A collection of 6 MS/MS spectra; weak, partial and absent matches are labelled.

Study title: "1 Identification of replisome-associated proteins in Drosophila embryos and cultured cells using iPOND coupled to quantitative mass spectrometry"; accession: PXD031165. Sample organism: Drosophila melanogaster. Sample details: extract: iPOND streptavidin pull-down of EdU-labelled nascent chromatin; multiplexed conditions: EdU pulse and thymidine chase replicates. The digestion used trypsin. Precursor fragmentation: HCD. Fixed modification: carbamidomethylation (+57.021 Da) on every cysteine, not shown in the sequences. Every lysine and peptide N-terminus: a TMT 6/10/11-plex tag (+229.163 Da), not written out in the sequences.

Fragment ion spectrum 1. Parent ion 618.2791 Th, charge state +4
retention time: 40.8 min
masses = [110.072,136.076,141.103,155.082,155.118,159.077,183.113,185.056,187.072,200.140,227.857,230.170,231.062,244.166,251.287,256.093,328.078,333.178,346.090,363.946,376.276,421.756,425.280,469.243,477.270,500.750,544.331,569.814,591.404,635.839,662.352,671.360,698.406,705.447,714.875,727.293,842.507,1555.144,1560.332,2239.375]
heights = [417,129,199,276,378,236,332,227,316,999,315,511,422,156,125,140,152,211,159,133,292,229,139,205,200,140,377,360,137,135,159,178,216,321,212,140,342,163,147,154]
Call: none found

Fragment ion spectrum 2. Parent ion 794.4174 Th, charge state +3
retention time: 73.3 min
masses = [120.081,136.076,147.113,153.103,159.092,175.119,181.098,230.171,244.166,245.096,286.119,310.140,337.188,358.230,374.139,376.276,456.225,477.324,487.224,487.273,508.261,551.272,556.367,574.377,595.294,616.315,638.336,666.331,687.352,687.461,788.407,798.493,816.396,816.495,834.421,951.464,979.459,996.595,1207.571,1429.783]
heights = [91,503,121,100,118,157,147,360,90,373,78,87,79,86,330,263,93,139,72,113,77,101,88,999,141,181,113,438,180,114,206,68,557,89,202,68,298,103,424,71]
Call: no confident match

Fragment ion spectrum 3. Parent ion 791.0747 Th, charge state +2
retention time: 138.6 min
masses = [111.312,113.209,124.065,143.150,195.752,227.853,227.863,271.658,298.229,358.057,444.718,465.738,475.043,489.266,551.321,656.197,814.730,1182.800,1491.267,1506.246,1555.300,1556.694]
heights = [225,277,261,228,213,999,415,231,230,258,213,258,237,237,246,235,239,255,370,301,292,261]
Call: no confident match

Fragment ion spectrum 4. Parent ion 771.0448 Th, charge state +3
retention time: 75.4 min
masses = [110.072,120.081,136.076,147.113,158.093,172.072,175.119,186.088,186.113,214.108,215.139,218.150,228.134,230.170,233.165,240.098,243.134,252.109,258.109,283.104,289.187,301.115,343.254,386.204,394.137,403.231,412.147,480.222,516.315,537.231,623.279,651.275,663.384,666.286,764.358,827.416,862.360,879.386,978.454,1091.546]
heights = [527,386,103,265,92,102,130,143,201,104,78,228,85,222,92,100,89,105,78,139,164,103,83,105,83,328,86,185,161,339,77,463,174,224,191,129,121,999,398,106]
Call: no confident match

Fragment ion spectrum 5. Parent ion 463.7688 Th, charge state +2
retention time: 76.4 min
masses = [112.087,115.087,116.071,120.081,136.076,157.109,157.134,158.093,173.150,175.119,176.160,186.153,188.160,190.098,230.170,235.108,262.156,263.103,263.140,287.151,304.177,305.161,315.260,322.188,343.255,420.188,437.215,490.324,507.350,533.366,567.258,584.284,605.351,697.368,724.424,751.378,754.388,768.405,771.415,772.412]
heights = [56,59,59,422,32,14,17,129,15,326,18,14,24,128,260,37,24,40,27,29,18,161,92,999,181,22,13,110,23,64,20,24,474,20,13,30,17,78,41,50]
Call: none found

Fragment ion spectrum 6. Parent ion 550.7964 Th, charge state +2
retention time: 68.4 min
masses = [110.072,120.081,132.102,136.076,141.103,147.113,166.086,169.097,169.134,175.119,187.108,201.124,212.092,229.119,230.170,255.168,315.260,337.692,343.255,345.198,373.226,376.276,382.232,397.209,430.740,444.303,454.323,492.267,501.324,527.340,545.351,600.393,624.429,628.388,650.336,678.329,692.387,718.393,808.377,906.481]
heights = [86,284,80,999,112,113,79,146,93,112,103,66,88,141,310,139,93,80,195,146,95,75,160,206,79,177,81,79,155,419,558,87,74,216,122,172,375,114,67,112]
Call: LTTM[+15.9949]YNI, probability 0.70
Annotated peaks:
ion	m/z
y1+	132.102
immonium Y	136.076
y2-NH3+	229.119
cleaved tag	230.170
a1+	315.260
b1+	343.255
b2+	444.303
b3-H2O+	527.340
b3+	545.351
b4-CH4SO+	628.388
b4+	692.387